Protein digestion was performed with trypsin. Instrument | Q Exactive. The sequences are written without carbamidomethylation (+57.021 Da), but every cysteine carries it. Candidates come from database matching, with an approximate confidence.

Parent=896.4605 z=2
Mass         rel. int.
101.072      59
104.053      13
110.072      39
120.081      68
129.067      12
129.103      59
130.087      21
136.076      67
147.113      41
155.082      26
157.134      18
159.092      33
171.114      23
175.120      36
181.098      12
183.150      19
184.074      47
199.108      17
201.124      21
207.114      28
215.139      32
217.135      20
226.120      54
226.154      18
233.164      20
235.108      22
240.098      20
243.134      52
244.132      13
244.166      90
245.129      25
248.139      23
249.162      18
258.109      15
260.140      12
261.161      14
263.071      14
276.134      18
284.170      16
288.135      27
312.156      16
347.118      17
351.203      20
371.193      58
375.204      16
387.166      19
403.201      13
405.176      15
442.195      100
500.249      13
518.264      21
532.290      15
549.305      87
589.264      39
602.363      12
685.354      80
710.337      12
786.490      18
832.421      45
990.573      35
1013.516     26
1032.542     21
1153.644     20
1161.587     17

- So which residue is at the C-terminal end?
  K = lysine.

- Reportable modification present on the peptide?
  None to report.

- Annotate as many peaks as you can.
  147.11 y1 +K, 244.17 y2 +P, 685.35 y6, 832.42 y7 +F, 1032.54 y9 +SI, 1161.59 y10 +E, 243.13 b2 +IE, 371.19 b3 +Q, 518.26 b4 +F, 129.10 y1-H2O, 130.09 y1-NH3, 226.15 y2-H2O, 500.25 b4-H2O, 215.14 a2, 387.17 int(EQF-H2O), 405.18 int(EQF), 442.20 int(PTQD), 101.07 imm(Q), 120.08 imm(F)

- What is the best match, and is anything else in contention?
  IEQFIESIFPTQDPK - very high

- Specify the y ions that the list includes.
  y1, y2, y6, y7, y9 and y10.

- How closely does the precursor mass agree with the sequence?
  The deviation from the calculated m/z of 896.4618 is -1.5 ppm.